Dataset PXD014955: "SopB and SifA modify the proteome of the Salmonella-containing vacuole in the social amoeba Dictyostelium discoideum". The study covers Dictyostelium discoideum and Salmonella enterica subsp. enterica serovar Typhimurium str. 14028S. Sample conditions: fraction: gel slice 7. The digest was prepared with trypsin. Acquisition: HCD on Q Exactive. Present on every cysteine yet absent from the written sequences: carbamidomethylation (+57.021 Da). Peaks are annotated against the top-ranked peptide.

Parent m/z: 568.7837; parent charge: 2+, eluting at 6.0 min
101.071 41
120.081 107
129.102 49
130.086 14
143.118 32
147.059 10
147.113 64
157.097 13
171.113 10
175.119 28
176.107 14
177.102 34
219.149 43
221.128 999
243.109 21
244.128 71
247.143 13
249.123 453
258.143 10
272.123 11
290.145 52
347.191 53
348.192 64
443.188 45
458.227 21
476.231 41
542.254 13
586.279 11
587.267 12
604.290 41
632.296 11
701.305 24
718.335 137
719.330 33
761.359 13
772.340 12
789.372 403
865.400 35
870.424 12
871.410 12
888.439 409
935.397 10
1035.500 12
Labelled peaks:
| m/z | ion |
|---|---|
| 221.13 | a2 |
| 249.12 | b2 |
| 888.44 | y8 |
| 789.37 | y7 |
| 718.34 | y6 |
| 120.08 | F immonium |
| 147.11 | y1 |
| 348.19 | b3 |
| 347.19 | y3 |
| 129.10 | y1-H2O |
| 443.19 | int(ANQE) |
| 219.15 | int(FV-CO) |
| 476.23 | y4 |
| 101.07 | Q immonium |
| 604.29 | y5 |
| 143.12 | int(VA-CO) |
| 701.31 | y6-NH3 |
| 458.23 | y4-H2O |
| 243.11 | int(NQ) |
| 130.09 | y1-NH3 |
| 247.14 | int(FV) |
| 1035.50 | y9 |
| 871.41 | y8-NH3 |
| 587.27 | y5-NH3 |
| 870.42 | y8-H2O |
| 772.34 | y7-NH3 |
| 586.28 | y5-H2O |
| 171.11 | int(VA) |
| 258.14 | y2-H2O |
Proposed peptide: TFVANQEAEK
ID confidence: 99%
Share of listed intensity explained: 90%
Cleavages seen: 8 of 9
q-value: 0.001
Protein match: Calreticulin (crtA, Q23858)
Residues: 347-356
Observed mass: 1135.553 Da
Stretches of unproven order: A8-E9